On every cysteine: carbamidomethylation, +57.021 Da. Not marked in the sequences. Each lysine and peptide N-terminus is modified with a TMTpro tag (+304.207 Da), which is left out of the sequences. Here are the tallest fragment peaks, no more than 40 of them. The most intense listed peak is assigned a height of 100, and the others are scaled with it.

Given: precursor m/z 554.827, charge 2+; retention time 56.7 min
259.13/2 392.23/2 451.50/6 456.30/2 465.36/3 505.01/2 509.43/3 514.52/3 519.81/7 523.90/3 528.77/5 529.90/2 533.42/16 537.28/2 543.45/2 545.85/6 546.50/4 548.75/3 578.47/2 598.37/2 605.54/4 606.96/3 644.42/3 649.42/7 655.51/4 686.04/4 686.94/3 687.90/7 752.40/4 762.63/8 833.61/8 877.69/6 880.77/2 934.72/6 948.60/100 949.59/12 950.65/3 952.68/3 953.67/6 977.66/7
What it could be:
1. CLALATR | 90%
Mods: only the fixed ones; Molecular formula: C41[13C]7H86N12[15N]2O13S; Calculated monoisotopic mass: 1107.6395 Da; Share of listed intensity explained: 14%; Bonds covered: 6 of 6; Observed mass: 1107.639 Da; Stretches of unproven order: none
Assignments: 465.36 = b_1+, 578.47 = b_2+, 644.42 = y_6+, 649.42 = b_3+, 762.63 = b_4+, 833.61 = b_5+, 934.72 = b_6+

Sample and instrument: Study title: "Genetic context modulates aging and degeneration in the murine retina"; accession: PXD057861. The biological source of the sample is Mus musculus. Conditions of this sample: material: retina; mixed conditions: nine mouse strains at 4, 12 and 18 months, both sexes, plus pooled carrier channel. For digestion, trypsin was used. Spectra from Orbitrap Eclipse, fragmentation method CID. Fragment masses are of low resolution, good to about 0.5 m/z.